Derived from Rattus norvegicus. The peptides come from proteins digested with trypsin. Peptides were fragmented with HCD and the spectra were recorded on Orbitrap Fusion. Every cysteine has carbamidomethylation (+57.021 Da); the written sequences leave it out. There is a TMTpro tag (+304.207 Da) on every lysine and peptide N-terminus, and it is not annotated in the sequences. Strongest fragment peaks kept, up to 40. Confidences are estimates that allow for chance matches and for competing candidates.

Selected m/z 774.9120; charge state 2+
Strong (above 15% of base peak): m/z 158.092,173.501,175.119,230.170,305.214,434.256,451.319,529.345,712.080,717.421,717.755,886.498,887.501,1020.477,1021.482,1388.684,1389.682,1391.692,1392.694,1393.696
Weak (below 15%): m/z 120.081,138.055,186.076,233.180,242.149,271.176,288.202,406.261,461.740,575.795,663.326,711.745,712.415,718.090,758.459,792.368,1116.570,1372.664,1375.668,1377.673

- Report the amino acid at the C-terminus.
  R (arginine).

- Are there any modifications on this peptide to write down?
  The answer is no.

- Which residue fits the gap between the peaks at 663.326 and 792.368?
  Gap of 129.042 observed, consistent with residue mass 129.043 for glutamate (E).

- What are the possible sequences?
  ENDELDIQLR (prob. 99%)

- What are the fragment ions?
  175.119 y_1, 288.202 y_2, 529.345 y_4, 886.498 y_7, 434.256 b_1, 663.326 b_3, 792.368 b_4, 1020.477 b_6, 158.092 y_1-17, 271.176 y_2-17, 406.261 a_1, 305.214 cleaved tag, 1021.482 b_6 iso1

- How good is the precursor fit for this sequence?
  The m/z should be 774.9131 in theory, so the error is -1.4 ppm.

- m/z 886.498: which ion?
  m/z 886.498 = y_7; the last 7 residues (ELDIQLR), charge 1+.

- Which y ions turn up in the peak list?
  y1, y2, y4 and y7.

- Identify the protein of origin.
  Diaphanous-related formin 2 (Diaph2, A0A8I5ZUN2), residues 378 to 387.